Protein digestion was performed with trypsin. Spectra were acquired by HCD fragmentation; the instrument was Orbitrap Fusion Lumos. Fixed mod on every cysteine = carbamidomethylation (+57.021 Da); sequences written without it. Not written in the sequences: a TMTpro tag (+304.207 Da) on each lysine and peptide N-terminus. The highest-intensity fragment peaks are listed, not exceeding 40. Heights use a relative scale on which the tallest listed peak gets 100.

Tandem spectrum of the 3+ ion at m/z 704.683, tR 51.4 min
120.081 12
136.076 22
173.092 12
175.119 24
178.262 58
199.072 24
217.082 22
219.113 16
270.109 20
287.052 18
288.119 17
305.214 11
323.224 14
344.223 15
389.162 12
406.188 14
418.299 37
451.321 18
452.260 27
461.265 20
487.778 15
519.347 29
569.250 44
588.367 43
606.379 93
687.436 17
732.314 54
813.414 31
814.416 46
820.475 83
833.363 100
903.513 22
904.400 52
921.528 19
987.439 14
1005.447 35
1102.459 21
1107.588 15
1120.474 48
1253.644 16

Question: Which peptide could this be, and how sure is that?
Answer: ITSVDTADTATYYCAR
Estimated confidence: 99%

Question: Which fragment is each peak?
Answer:
136.076	immonium Y
173.092	TA internal
175.119	y1
199.072	DT-18 internal
217.082	DT internal
270.109	DTA-18 internal
288.119	DTA internal
305.214	cleaved tag
389.162	y3-17
406.188	y3
418.299	b1
519.347	b2
569.250	y4
588.367	b3-18
606.379	b3
687.436	b4-18
732.314	y5
820.475	b5
833.363	y6
903.513	b6-18
904.400	y7
921.528	b6
987.439	y8-18
1005.447	y8
1102.459	y9-18
1107.588	b8
1120.474	y9

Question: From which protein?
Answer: Immunoglobulin heavy variable V8-12 (Ighv8-12, A0A0G2JDE1), residues 103 to 118.

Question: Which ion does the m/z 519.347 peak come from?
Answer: The annotation at m/z 519.347 is b2, which stands for the first 2 residues (IT), charge 1+.